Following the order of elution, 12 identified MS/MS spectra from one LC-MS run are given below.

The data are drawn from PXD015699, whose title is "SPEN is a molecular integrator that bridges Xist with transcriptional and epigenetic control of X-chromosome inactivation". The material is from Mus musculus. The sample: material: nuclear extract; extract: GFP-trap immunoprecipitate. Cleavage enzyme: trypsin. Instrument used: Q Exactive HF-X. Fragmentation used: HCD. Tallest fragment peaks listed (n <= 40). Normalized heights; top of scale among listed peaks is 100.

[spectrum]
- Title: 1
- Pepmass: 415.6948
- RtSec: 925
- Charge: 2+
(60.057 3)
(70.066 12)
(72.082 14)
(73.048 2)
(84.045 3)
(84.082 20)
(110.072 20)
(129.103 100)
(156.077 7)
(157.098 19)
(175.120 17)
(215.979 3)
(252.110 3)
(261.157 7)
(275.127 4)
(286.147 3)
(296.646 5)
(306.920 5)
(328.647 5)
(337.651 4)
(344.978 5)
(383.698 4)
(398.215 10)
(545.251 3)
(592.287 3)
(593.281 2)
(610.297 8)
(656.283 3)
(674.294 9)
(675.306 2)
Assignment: GVEM[Oxidation]HNK (confidence 0.99)
Mass error: -0.2 ppm; Matched intensity: 76%; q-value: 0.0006; Taxon: Mus musculus
Identified fragments: 72.082 = immonium V, 84.045 = immonium E-H2O, 84.082 = immonium K-NH3, 110.072 = immonium H, 129.103 = a(2), 157.098 = b(2), 252.110 = internal HN, 261.157 = y(2), 328.647 = y(5)-H2O²⁺, 337.651 = y(5)²⁺, 383.698 = p-CH4SO²⁺, 398.215 = y(3), 545.251 = y(4), 610.297 = y(5)-CH4SO, 656.283 = y(5)-H2O, 674.294 = y(5)

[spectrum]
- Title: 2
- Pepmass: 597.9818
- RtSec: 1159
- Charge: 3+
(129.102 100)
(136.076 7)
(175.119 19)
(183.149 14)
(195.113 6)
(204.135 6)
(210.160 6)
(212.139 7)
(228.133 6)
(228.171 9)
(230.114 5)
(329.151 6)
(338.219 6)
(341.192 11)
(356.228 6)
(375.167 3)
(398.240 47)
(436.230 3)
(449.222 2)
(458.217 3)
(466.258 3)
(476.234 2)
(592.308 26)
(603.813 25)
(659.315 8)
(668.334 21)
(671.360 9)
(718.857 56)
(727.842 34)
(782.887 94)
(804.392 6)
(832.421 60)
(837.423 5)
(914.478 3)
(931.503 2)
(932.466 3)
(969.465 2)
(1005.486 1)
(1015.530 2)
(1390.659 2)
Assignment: KVQTESSTGSVGSNRVR (confidence 0.99)
Mass error: +0.0 ppm; Matched intensity: 56%; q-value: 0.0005; Taxon: Mus musculus
Identified fragments: 175.119 = y(1), 210.160 = b(2)-H2O, 228.133 = internal VQ, 228.171 = b(2), 230.114 = internal QT, 338.219 = b(3)-H2O, 356.228 = b(3), 466.258 = y(9)²⁺, 592.308 = p-NH3³⁺, 603.813 = y(12)²⁺, 668.334 = y(13)²⁺, 671.360 = y(6)-NH3, 718.857 = y(14)²⁺, 782.887 = y(15)²⁺, 832.421 = y(16)²⁺, 914.478 = y(9)-NH3, 931.503 = y(9), 1005.486 = b(10), 1015.530 = y(10)-NH3

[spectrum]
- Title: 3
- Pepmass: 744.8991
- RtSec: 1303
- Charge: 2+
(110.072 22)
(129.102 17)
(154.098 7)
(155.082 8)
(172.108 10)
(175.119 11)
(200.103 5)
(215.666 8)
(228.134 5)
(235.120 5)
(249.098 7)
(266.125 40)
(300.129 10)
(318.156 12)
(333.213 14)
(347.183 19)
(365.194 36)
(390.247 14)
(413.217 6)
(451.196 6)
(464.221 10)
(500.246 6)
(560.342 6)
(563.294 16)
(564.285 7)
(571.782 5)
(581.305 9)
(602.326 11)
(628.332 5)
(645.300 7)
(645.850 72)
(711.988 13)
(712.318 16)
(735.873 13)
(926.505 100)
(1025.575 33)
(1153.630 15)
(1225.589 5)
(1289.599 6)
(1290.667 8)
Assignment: TPHQVPVQPDKSR (confidence 0.99)
Mass error: -0.6 ppm; Matched intensity: 64%; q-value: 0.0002; Taxon: Mus musculus
Identified fragments: 110.072 = immonium H, 175.119 = y(1), 228.134 = internal QV, 235.120 = internal PH, 266.125 = internal HQ, 318.156 = b(3)-H2O, 365.194 = internal HQV, 390.247 = y(3), 464.221 = b(4), 563.294 = b(5), 602.326 = y(5), 645.850 = y(11)²⁺, 926.505 = y(8), 1025.575 = y(9), 1153.630 = y(10)

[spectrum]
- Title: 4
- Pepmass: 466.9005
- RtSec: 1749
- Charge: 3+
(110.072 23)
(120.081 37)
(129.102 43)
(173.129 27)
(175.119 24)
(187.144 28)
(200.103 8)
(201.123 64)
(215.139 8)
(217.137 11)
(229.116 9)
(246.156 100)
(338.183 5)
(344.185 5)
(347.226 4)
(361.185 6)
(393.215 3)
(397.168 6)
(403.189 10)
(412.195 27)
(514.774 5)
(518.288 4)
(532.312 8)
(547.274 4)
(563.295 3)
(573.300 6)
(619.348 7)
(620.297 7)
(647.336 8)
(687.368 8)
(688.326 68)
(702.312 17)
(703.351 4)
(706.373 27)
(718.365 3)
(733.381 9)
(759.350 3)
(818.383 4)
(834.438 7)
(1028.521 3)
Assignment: VANPPSDADGQSLK (confidence 0.90)
Mass error: +0.7 ppm; Matched intensity: 10%; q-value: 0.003; Taxon: Mus musculus
Identified fragments: 129.102 = y(1)-H2O, 347.226 = y(3), 532.312 = y(5), 647.336 = y(6), 718.365 = y(7)

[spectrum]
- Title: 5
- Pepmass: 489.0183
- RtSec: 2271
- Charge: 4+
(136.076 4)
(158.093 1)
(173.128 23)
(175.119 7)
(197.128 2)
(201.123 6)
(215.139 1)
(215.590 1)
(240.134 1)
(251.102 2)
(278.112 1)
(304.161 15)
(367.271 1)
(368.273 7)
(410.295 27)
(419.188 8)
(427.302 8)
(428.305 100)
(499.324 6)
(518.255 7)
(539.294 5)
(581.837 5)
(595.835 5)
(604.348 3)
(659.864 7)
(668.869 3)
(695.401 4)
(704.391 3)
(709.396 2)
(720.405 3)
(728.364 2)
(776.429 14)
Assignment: ELESQRRPVIQVVDER (confidence 0.90)
Mass error: +0.1 ppm; Matched intensity: 21%; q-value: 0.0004; Taxon: Mus musculus
Identified fragments: 158.093 = y(1)-NH3, 175.119 = y(1), 215.139 = a(2), 304.161 = y(2), 419.188 = y(3), 518.255 = y(4), 539.294 = b(9)-H2O²⁺, 595.835 = b(10)-H2O²⁺, 659.864 = b(11)-H2O²⁺, 668.869 = b(11)²⁺, 709.396 = b(12)-H2O²⁺

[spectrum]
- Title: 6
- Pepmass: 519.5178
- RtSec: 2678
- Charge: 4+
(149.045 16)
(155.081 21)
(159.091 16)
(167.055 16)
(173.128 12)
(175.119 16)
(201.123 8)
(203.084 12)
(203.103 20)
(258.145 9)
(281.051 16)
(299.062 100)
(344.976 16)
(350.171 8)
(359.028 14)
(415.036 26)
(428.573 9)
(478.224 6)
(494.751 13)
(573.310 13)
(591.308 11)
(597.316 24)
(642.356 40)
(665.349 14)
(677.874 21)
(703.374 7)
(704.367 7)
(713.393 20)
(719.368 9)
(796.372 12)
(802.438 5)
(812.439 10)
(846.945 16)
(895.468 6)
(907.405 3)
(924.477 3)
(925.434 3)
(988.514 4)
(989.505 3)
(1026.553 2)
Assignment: GPMPPNRISHGEVLEWQK (confidence 0.90)
Mass error: +0.1 ppm; Matched intensity: 20%; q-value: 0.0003; Taxon: Mus musculus
Identified fragments: 155.081 = b(2), 159.091 = immonium W, 258.145 = y(2)-NH3, 494.751 = y(8)²⁺, 597.316 = y(15)³⁺, 703.374 = y(5), 802.438 = y(6), 846.945 = y(14)²⁺, 895.468 = y(15)²⁺, 988.514 = y(8)

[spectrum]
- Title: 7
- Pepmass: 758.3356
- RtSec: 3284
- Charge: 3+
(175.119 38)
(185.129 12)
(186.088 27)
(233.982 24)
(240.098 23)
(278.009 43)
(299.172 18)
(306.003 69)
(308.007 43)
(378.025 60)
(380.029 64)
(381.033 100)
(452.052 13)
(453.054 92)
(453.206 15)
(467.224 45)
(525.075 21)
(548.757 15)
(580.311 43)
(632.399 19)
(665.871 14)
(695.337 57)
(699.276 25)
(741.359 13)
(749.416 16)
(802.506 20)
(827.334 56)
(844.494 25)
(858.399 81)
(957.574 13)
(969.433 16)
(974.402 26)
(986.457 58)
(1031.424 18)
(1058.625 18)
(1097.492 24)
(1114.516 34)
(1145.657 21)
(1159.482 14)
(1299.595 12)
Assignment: TVHDMDQFGQQQYDIYER (confidence 0.99)
Mass error: -0.2 ppm; Matched intensity: 45%; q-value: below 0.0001; Taxon: Mus musculus
Identified fragments: 175.119 = y(1), 186.088 = internal GQ, 453.206 = b(4), 467.224 = y(3), 548.757 = y(8)-H2O²⁺, 580.311 = y(4), 695.337 = y(5), 699.276 = b(6), 827.334 = b(7), 858.399 = y(6), 969.433 = y(7)-NH3, 974.402 = b(8), 986.457 = y(7), 1031.424 = b(9), 1097.492 = y(8)-NH3, 1114.516 = y(8), 1159.482 = b(10), 1299.595 = y(10)

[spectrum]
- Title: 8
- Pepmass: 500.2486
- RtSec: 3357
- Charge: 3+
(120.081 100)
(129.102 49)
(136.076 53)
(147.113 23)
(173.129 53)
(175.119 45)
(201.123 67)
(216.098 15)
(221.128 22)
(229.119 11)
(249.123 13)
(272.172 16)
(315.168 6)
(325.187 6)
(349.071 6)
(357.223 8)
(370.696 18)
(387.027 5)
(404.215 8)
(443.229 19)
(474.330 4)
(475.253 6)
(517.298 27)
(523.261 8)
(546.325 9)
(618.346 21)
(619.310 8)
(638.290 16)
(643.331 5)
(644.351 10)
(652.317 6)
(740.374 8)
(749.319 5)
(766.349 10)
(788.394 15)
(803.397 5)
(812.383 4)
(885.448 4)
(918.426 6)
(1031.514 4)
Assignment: AASILNYQDNSFR (confidence 0.90)
Mass error: +1.8 ppm; Matched intensity: 34%; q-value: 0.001
Identified fragments: 120.081 = immonium F, 136.076 = immonium Y, 175.119 = y(1), 325.187 = b(4)-H2O, 523.261 = y(4), 638.290 = y(5), 749.319 = y(6)-NH3, 766.349 = y(6)

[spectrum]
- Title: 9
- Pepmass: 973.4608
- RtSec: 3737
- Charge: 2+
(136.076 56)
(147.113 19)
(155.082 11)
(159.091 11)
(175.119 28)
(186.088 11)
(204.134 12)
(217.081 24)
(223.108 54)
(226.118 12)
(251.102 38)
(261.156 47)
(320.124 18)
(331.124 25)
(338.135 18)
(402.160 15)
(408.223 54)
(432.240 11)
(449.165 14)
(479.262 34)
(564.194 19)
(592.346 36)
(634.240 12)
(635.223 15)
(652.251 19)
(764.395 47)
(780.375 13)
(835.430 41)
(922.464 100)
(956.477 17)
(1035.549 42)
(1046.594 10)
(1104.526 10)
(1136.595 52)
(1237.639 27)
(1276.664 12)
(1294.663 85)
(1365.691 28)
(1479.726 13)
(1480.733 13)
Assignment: SYSENAGTTLSAGDLAFGGK (confidence 0.99)
Mass error: +0.3 ppm; Matched intensity: 85%; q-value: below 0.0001; Taxon: Mus musculus
Identified fragments: 136.076 = immonium Y, 147.113 = y(1), 186.088 = internal NA, 204.134 = y(2), 217.081 = internal SE, 223.108 = a(2), 251.102 = b(2), 261.156 = y(3), 320.124 = b(3)-H2O, 331.124 = internal SEN, 338.135 = b(3), 402.160 = internal SENA, 408.223 = y(4), 449.165 = b(4)-H2O, 479.262 = y(5), 564.194 = b(5)-NH3, 592.346 = y(6), 634.240 = b(6)-H2O, 652.251 = b(6), 764.395 = y(8), 835.430 = y(9), 922.464 = y(10), 1035.549 = y(11), 1136.595 = y(12), 1237.639 = y(13), 1276.664 = y(14)-H2O, 1294.663 = y(14), 1365.691 = y(15)

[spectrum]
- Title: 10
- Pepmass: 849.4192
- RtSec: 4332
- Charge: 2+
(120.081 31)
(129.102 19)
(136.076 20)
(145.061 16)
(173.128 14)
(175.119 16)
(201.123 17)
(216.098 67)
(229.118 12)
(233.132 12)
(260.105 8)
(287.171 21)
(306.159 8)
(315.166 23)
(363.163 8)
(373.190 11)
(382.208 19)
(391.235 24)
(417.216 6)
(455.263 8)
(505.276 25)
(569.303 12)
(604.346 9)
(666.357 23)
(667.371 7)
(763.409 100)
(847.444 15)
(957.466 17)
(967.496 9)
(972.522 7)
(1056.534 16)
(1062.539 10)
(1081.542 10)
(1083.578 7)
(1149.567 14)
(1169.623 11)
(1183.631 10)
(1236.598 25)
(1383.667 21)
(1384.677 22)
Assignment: SGAVFSSSQGWVNPFK (confidence 0.99)
Mass error: +1.7 ppm; Matched intensity: 47%; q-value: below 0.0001; Taxon: Mus musculus
Identified fragments: 120.081 = immonium F, 129.102 = y(1)-H2O, 145.061 = b(2), 216.098 = b(3), 287.171 = a(4), 315.166 = b(4), 391.235 = y(3), 505.276 = y(4), 604.346 = y(5), 847.444 = y(7), 1062.539 = y(9), 1149.567 = y(10), 1236.598 = y(11), 1383.667 = y(12), 1384.677 = y(12) M+1
Probably co-isolated: QMLVPHGLLGPGPVANGFPPGGPGGPK (3+, m/z 850.12): 260.105 = b(2), 373.190 = b(3), 455.263 = y(5), 569.303 = y(7), 666.357 = y(8), 763.409 = y(9), 967.496 = y(11), 1081.542 = y(12)

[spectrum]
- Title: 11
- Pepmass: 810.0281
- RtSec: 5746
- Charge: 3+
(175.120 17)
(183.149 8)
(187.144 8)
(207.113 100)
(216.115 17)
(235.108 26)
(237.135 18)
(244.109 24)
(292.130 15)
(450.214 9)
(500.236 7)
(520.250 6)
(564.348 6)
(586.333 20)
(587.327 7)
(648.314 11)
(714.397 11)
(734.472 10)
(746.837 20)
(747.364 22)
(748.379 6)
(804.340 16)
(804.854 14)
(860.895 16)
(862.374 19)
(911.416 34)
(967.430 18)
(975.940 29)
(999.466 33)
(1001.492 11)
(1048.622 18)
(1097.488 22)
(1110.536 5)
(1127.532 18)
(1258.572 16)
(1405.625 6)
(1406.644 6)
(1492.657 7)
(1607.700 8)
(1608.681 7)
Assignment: SFGWETLDSFMQHDVQELCR (confidence 0.99)
Mass error: +0.0 ppm; Matched intensity: 69%; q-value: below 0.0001; Taxon: Mus musculus
Identified fragments: 175.120 = y(1), 207.113 = a(2), 216.115 = internal GW-CO, 235.108 = b(2), 244.109 = internal GW, 292.130 = b(3), 500.236 = y(8)²⁺, 520.250 = y(4), 648.314 = y(5), 746.837 = y(12)²⁺, 804.340 = y(13)²⁺, 860.895 = y(14)²⁺, 911.416 = y(15)²⁺, 967.430 = y(16)-NH3²⁺, 975.940 = y(16)²⁺, 999.466 = y(8), 1097.488 = y(18)²⁺, 1127.532 = y(9), 1258.572 = y(10), 1405.625 = y(11), 1492.657 = y(12), 1607.700 = y(13)

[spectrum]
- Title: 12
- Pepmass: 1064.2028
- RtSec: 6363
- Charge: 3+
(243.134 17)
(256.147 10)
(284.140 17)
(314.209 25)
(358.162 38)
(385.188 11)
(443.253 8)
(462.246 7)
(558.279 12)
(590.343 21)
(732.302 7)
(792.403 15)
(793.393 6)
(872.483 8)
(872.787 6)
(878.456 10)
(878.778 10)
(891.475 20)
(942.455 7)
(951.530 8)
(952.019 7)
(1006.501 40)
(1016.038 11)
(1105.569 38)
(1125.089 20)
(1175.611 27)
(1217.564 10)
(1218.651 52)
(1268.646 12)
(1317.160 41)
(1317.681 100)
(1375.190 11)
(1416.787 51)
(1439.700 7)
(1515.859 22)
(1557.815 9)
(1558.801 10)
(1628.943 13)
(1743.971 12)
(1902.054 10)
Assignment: SLLEDPWTSMESADLVVVLVDVSDKWTR (confidence 0.99)
Mass error: -1.2 ppm; Matched intensity: 76%; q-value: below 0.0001
Identified fragments: 243.134 = internal LE, 256.147 = internal PW-CO, 284.140 = internal PW, 314.209 = b(3), 358.162 = internal LED, 385.188 = internal PWT, 443.253 = b(4), 462.246 = y(3), 558.279 = b(5), 590.343 = y(4), 732.302 = internal PWTSME, 792.403 = y(6), 872.483 = y(15)²⁺, 891.475 = y(7), 942.455 = b(8), 951.530 = y(17)²⁺, 1006.501 = y(8), 1016.038 = y(18)²⁺, 1105.569 = y(9), 1125.089 = y(20)²⁺, 1175.611 = y(21)²⁺, 1218.651 = y(10), 1268.646 = y(22)²⁺, 1317.160 = y(23)²⁺, 1416.787 = y(12), 1515.859 = y(13), 1628.943 = y(14), 1743.971 = y(15), 1902.054 = y(17)